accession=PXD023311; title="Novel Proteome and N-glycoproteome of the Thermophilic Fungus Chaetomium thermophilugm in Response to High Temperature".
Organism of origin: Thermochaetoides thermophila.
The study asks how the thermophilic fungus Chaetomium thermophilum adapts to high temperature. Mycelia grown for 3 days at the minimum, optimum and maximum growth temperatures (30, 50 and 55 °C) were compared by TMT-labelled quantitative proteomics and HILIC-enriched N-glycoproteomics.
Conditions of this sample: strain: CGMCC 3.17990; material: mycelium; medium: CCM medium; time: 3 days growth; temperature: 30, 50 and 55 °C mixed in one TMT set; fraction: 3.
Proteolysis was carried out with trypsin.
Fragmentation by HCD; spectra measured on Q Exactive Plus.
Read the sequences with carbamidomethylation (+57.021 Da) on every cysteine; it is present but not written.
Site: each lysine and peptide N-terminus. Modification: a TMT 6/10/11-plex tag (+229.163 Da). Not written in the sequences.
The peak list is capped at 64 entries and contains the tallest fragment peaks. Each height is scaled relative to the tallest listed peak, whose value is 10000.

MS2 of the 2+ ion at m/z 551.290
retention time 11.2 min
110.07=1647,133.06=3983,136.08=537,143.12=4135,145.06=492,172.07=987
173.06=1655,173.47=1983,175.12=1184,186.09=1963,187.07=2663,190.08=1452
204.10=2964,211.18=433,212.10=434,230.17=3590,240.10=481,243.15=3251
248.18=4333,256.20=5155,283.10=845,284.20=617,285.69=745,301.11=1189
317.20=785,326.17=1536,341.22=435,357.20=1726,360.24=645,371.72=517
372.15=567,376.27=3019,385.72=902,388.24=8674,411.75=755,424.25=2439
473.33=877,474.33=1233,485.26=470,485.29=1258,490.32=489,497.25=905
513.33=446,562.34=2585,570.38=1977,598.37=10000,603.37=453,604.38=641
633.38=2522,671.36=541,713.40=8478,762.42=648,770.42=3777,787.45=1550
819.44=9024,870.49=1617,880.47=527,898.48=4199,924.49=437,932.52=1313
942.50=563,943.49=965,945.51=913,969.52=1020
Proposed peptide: SAPIDGQAN [confident]
PTMs: only the fixed ones
Share of listed intensity explained: 48%
Backbone bonds with an ion: 8 of 8
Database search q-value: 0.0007
Protein match: methionine--tRNA ligase (CTHT_0026690, G0S6M0)
Location: 668-676
Organism: Chaetomium thermophilum
Order not shown by the fragments: none
Ion assignments: y1 133.06, y2-H2O 186.09, y2-NH3 187.07, y2 204.10, whole tag 230.17, internal DGQ 301.11, b1 317.20, internal PID 326.17, a2 360.24, y4-NH3 372.15, b2 388.24, b3 485.29, a4 570.38, b4 598.37, b5 713.40, b6 770.42, a7 870.49, b7-H2O 880.47, b7 898.48, b8 969.52